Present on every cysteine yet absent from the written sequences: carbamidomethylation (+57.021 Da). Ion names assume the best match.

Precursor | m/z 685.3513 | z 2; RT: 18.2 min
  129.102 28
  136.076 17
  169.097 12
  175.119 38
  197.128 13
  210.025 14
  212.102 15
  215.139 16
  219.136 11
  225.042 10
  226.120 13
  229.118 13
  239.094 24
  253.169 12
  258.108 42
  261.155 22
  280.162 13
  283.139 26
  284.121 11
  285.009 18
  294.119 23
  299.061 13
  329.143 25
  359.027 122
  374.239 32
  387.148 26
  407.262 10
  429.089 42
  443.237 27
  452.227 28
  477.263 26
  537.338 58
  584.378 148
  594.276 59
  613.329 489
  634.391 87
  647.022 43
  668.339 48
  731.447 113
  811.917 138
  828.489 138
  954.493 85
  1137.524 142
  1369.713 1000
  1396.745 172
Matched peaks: {"y3": 261.155, "y4": 374.239, "y6": 584.378, "b3": 258.108, "b4": 329.143, "y1-18": 129.102}
Peptide matches:
  GEAAAQEEPLLGGK [highly likely]
Modified residues: none; Calculated mass: 1368.6885 Da; Mass error: -0.3 ppm; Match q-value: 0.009; Precursor neutral mass: 1368.688 Da; Order taken from the database: G1-A3, A5-E8, P9-L10, G12-K14

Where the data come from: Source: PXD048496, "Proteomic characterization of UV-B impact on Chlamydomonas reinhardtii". Species of origin: Chlamydomonas reinhardtii. Recorded for this sample: material: cells, membrane-enriched pellet; treatment: UV-B; time: 16 h; medium: High Salt Medium. Proteolytic enzyme: trypsin. Instrument: Q Exactive HF.